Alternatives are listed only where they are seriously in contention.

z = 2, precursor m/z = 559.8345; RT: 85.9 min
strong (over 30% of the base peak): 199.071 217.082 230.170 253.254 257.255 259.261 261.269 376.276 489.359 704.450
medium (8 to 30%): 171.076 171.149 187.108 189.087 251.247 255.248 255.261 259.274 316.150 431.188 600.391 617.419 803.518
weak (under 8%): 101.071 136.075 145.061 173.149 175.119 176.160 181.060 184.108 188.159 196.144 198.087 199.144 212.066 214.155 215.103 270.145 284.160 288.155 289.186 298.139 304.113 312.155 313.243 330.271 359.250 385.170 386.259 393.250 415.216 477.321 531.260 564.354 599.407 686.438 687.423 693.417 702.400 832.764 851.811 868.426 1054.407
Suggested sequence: TDVVSQLK(tmt) (confidence 99%)
Explained intensity: 54%; Bonds covered: 6 of 7; Protein match: Eukaryotic translation initiation factor 3 subunit E (MGAL_10B018328, A0A8B6E095); Protein positions: 76-83; Taxon: Mytilus galloprovincialis; Neutral mass: 1117.654 Da; Order not fixed by the main ion series: T1-D2
Identified fragments: 376.276: y1, 489.359: y2, 617.419: y3, 704.450: y4, 803.518: y5, 217.082: b2, 316.150: b3, 415.216: b4, 359.250: y1-NH3, 599.407: y3-H2O, 600.391: y3-NH3, 686.438: y4-H2O, 687.423: y4-NH3, 199.071: b2-H2O, 298.139: b3-H2O, 189.087: a2, 288.155: a3, 171.149: VV-CO internal, 187.108: VS internal, 199.144: VV internal, 215.103: DV internal, 101.071: imm(Q), 230.170: tag ion

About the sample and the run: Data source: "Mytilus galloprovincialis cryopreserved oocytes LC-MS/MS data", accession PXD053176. The sample was prepared from Mytilus galloprovincialis. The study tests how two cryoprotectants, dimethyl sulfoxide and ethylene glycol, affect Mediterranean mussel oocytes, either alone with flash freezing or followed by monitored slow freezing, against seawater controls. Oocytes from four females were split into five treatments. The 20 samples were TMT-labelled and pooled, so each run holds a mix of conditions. The proteins were cleaved with trypsin. The instrument was LTQ Orbitrap Elite.